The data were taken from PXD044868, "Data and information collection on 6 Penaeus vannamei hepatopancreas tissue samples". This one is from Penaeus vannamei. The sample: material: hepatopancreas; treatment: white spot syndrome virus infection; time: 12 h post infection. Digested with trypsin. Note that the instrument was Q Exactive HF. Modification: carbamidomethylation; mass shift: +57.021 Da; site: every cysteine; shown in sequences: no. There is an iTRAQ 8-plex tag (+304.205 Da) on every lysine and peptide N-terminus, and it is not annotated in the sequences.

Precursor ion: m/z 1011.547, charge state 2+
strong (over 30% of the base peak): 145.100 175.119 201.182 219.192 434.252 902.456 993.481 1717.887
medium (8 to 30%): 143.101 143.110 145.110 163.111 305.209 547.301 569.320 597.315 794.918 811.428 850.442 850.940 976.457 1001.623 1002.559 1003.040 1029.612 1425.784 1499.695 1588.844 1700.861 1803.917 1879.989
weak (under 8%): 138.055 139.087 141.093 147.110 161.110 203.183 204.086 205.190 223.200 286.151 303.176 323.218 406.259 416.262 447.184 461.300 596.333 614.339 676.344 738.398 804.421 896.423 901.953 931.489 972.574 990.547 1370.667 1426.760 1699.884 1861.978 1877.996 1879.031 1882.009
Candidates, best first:
- EYKPGYEMLQR (prob. 99%)
Formula: C77[13C]14H144N22[15N]2O25S | Matched intensity: 46% | Protein match: Hemocytin (C7M84_019117, A0A3R7QC43) | Location: 347-357 | Residues the ladder does not order: G5-Y6
Interpreted peaks: 993.48 y8, 434.25 b1, 175.12 y1, 1029.61 b3, 547.30 y4, 597.32 b2, 305.21 cleaved tag, 1588.84 y10, 1003.04 prec-NH3 2+, 794.92 y10 2+, 1001.62 a3, 1002.56 prec-H2O 2+, 976.46 y8-NH3, 569.32 a2, 1425.78 y9, 406.26 a1, 738.40 b7 2+, 303.18 y2, 447.18 internal PGYE, 676.34 y5, 416.26 y3, 896.42 y7, 286.15 y2-NH3